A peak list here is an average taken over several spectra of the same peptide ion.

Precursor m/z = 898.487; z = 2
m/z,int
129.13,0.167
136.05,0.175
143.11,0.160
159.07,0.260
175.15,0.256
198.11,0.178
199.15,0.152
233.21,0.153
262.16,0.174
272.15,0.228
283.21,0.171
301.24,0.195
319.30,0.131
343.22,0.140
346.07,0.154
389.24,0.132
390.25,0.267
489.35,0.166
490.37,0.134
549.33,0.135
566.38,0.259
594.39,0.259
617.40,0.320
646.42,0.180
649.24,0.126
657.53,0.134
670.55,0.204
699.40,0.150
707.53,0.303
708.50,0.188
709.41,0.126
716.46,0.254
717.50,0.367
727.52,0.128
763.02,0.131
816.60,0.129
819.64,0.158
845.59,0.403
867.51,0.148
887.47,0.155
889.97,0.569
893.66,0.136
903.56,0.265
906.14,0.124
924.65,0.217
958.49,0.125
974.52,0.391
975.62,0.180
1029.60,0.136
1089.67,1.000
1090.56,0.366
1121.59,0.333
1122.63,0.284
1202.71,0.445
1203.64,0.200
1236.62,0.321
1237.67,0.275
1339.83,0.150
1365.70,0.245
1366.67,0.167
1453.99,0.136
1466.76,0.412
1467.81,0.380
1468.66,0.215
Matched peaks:
* 1089.67 = y11
* 889.97 = p-H2O++
* 1202.71 = y12
* 717.50 = y7
* 1090.56 = y11 M+1
* 707.53 = b7
* 903.56 = y9
* 159.07 = b2
* 594.39 = b6
* 566.38 = a6
* 175.15 = y1
* 272.15 = b3
* 670.55 = y13++
* 1203.64 = y12 M+1
* 646.42 = y6
* 819.64 = y16++
* 699.40 = y7-H2O
* 1339.83 = y13
* 343.22 = b4
* 389.24 = y3
* 763.02 = y15++
* 816.60 = y8
* 727.52 = y14++
Peptide: SALANHLGESVAGSITIR (high, 99%)
Mods: none
Formula: C76H130N24O26
Share of listed intensity explained: 43%
Bond coverage: 12 of 17
Order not shown by the fragments: S1-A2, G8-E9, G13-I15, T16-I17

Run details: Organism: Zea mays. Fragmentation by HCD. Expect fragment mass errors of up to 0.5 m/z.